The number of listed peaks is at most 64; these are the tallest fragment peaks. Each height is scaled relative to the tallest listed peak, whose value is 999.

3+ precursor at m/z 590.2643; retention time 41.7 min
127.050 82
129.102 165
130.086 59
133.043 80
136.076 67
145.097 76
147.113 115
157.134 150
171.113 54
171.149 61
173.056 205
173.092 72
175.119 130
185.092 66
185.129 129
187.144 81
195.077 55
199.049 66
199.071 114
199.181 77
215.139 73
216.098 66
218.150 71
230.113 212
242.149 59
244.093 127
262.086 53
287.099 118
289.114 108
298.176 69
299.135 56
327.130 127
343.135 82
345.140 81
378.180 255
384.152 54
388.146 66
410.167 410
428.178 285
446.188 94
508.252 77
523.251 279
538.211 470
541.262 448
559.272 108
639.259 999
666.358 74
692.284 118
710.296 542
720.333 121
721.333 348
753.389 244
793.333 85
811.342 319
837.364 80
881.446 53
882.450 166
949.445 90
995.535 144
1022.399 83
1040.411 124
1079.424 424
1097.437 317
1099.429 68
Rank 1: N[+0.9840]GATTIIGGGDTATC[+57.0215]C[+57.0215]AK - very high
Modifications: deamidation on N1, carbamidomethylation on C15 and carbamidomethylation on C16
Chemical formula: C69H117N21O29S2
Precursor mass error: -3.2 ppm
Intensity explained: 64%
Bond coverage: 14 of 17
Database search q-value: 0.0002
Precursor neutral mass: 1767.771 Da
Order taken from the database: N1-G2, G9-D11
Fragment matches: 639.259 (y5), 710.296 (y6), 538.211 (y4), 541.262 (b6-H2O), 1079.424 (y11-H2O), 811.342 (y7), 1097.437 (y11), 428.178 (b5-H2O), 378.180 (y3), 230.113 (GAT internal), 173.056 (b2), 129.102 (y1-H2O), 244.093 (b3), 327.130 (b4-H2O), 1040.411 (y10), 287.099 (GGGD internal), 692.284 (y6-H2O), 147.113 (y1), 559.272 (b6), 446.188 (b5), 793.333 (y7-H2O), 1022.399 (y10-H2O), 345.140 (b4), 187.144 (TI-CO internal), 133.043 (imm(C(cam))), 145.097 (AT-CO internal), 215.139 (TI internal), 173.092 (AT internal), 218.150 (y2), 216.098 (a3), 130.086 (y1-NH3), 171.113 (IG internal), 262.086 (TC[+57.0215] internal)

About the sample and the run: Taxonomy: Schistosoma mansoni. Experimental condition: material: esophageal fragment; time: adult, 45 days after mouse infection. The enzyme used for digestion was trypsin.